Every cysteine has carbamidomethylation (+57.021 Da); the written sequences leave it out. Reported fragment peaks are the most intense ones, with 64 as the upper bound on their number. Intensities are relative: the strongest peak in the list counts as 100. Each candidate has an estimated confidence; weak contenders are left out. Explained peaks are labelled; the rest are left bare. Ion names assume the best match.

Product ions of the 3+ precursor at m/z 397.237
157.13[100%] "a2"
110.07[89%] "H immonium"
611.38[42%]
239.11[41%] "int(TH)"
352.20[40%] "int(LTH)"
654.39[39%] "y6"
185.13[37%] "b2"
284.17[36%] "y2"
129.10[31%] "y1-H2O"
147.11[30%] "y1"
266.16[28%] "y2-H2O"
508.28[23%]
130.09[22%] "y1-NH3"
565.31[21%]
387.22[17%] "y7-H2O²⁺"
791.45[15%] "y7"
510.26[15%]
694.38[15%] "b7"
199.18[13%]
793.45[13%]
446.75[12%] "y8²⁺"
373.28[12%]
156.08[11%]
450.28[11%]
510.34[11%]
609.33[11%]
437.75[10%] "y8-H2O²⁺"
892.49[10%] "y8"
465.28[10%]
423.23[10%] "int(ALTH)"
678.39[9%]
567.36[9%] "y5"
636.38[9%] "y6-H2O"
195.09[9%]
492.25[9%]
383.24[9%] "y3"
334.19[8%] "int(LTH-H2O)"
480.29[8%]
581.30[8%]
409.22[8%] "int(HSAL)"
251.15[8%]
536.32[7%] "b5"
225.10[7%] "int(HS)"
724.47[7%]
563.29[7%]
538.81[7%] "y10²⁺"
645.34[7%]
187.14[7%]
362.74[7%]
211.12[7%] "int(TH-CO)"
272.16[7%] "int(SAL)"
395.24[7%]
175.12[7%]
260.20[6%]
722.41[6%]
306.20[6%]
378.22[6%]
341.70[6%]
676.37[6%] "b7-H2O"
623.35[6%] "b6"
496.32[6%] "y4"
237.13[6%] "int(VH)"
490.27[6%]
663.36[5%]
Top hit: LALTHSALVHK
Chance of being right: 0.99
Modifications: none
Intensity explained: 67%
Bonds covered: 10 of 10
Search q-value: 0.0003
Taxon: Flavobacterium johnsoniae
Measured neutral mass: 1188.689 Da
Order not fixed by the main ion series: none

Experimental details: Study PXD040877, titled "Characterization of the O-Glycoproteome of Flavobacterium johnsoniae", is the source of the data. Source organism: Flavobacterium johnsoniae UW101. Sample conditions: strain: UW101; material: soluble fraction; extract: SDS-PAGE gel bands, trypsin digest. Digestion of the proteins employed trypsin. Run on Orbitrap Fusion Lumos.